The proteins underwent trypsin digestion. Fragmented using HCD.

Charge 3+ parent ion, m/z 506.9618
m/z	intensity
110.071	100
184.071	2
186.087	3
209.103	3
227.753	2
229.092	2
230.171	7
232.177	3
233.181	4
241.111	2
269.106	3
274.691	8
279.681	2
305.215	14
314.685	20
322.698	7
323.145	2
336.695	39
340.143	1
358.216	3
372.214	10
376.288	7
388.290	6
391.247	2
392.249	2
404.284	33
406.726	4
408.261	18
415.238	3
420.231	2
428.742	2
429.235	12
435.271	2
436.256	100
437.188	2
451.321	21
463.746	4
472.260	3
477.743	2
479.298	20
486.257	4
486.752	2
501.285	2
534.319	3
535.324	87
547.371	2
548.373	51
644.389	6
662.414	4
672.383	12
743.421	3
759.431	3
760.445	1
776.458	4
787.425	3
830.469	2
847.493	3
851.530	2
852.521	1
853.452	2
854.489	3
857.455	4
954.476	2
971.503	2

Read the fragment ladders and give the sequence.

A precursor at m/z 506.9618 with charge 3+ means a neutral mass of 1517.864 Da.

With water plus a proton (19.018) as the starting point, the y ladder from the C-terminus reads:
y1 451.321: +432.303 = K(+304.21)
y2 548.373: +97.052 = P
y3 662.414: +114.041 = N
y4 776.458: +114.044 = N
y5 847.493: +71.035 = A
Delta mass, final y ion to intact peptide (MH+): 671.38 = residues not identified by this step

b-ion series, N-terminus onward, starting at 1.007 (a proton):
b1 404.284: +403.277 = V with the terminal +304.21
b2 535.324: +131.040 = M
b3 672.383: +137.059 = H
b4 743.421: +71.038 = A
b5 857.455: +114.034 = N
b6 971.503: +114.048 = N
Remainder from the last b ion to MH+ minus water: 529.36 = a gap that fits K(+304.21) + P (order open)

Matched peptide: [TMTpro]-VMHANNPK[TMTpro]. Calculated mass: 1517.863 Da.

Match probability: 0.99
Labelled peaks:
* 451.321 = y1 +K[TMTpro]
* 548.373 = y2 +P
* 274.691 = y2(2+)
* 662.414 = y3 +N
* 776.458 = y4 +N
* 847.493 = y5 +A
* 404.284 = b1 +[TMTpro]-V
* 535.324 = b2 +M
* 672.383 = b3 +H
* 336.695 = b3(2+)
* 743.421 = b4 +A
* 372.214 = b4(2+)
* 857.455 = b5 +N
* 429.235 = b5(2+)
* 971.503 = b6 +N
* 486.257 = b6(2+)
* 759.431 = y4-17
* 830.469 = y5-17
* 420.231 = b5-18(2+)
* 954.476 = b6-17
* 477.743 = b6-17(2+)
* 376.288 = a1
* 644.389 = a3
* 501.285 = parent-17(3+)
* 186.087 = AN internal
* 209.103 = HA internal
* 229.092 = NN internal
* 241.111 = MH-28 internal
* 269.106 = MH internal
* 323.145 = HAN internal
* 340.143 = MHA internal
* 437.188 = HANN internal
* 110.071 = H immonium
* 305.215 = intact tag